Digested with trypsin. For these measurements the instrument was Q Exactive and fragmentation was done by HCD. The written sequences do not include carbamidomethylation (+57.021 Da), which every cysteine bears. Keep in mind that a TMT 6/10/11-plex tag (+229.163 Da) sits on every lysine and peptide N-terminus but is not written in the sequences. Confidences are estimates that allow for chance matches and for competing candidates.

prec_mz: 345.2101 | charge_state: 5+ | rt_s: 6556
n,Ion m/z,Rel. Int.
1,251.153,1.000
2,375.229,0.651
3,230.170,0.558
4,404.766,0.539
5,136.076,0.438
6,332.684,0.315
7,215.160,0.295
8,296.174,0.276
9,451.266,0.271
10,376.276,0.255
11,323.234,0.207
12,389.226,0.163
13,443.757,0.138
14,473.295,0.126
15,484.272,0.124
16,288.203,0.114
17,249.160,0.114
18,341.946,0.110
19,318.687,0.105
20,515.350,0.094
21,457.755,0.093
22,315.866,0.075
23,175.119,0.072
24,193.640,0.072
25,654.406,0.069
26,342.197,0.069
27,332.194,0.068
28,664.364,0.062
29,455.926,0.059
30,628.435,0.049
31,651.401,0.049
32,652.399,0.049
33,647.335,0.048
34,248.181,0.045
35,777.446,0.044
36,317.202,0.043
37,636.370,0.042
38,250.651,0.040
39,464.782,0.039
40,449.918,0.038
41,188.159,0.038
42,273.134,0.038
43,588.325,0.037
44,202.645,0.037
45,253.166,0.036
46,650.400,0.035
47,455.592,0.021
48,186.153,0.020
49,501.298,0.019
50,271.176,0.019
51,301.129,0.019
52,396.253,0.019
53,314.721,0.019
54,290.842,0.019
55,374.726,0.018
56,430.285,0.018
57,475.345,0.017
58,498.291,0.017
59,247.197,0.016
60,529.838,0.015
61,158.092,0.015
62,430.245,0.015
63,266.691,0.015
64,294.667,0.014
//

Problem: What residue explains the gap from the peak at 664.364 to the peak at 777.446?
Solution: The match is leucine or isoleucine (L/I): gap 113.082, residue mass 113.084.

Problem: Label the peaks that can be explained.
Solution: 376.276 (y1 +K) | 266.691 (y2^2 +R) | 323.234 (y3^2 +I) | 404.766 (y4^2 +Y) | 473.295 (y5^2 +H) | 315.866 (y5^3) | 529.838 (y6^2 +L) | 193.640 (b1^2 +R) | 501.298 (b2 +D) | 251.153 (b2^2) | 664.364 (b3 +Y) | 332.684 (b3^2) | 777.446 (b4 +L) | 389.226 (b4^2) | 457.755 (b5^2 +H) | 515.350 (y2-NH3) | 628.435 (y3-NH3) | 314.721 (y3-NH3^2) | 396.253 (y4-NH3^2) | 464.782 (y5-NH3^2) | 484.272 (b2-NH3) | 647.335 (b3-NH3) | 636.370 (a3) | 273.134 (internal HY-CO) | 301.129 (internal HY) | 136.076 (imm. Y) | 230.170 (cleaved tag)

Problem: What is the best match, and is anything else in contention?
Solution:
#1 RDYLHYIRK (near certain, 99%)